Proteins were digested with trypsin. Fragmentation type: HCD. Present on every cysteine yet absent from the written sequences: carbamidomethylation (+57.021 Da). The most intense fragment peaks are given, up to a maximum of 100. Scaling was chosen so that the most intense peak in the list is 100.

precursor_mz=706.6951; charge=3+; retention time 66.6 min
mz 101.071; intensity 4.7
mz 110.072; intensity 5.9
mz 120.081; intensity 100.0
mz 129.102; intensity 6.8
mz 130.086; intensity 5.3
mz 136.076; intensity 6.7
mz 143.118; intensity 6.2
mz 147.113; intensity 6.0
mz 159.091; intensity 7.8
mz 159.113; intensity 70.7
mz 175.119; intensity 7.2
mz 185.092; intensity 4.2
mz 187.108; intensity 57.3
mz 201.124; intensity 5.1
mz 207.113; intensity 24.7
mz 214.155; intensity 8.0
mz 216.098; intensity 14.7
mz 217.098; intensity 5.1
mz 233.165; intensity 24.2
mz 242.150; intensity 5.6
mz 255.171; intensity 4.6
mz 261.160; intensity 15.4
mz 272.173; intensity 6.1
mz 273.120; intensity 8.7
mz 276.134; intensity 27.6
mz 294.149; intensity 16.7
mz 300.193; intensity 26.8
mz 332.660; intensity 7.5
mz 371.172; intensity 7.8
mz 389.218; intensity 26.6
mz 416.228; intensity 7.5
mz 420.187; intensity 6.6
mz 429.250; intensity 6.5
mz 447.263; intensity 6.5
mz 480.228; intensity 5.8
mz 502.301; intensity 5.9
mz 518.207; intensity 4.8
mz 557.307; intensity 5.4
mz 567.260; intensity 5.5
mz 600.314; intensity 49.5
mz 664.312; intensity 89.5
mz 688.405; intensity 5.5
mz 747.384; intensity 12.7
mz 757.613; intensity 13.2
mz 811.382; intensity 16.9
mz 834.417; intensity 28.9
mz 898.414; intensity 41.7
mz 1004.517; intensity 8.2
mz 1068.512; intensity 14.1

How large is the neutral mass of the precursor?
2117.063 Da, where the mass equals 3 times (m/z − 1.00728).

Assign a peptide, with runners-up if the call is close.
SVLFQIFSQGISFPSWM(+15.99)K [99%]

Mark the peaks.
{"101.071": "immonium Q", "120.081": "immonium F", "129.102": "y1-H2O", "130.086": "y1-NH3", "147.113": "y1", "159.091": "immonium W", "159.113": "a2", "185.092": "internal PS", "187.108": "b2", "201.124": "internal IS", "214.155": "internal QI-CO", "216.098": "internal SQ", "233.165": "internal LF-CO", "242.150": "internal QI", "261.160": "internal LF", "273.120": "internal SQG", "276.134": "internal FQ", "294.149": "y2", "300.193": "b3", "332.660": "y5++", "371.172": "internal PSW", "389.218": "internal LFQ", "416.228": "y3-CH4SO", "420.187": "internal FSQG", "429.250": "b4-H2O", "447.263": "b4", "480.228": "y3", "502.301": "internal LFQI", "518.207": "internal PSWM(+15.99)", "557.307": "b5-H2O", "567.260": "y4", "600.314": "y5-CH4SO", "664.312": "y5", "688.405": "b6", "747.384": "y6-CH4SO", "811.382": "y6", "834.417": "y7-CH4SO", "898.414": "y7", "1004.517": "y9-CH4SO", "1068.512": "y9"}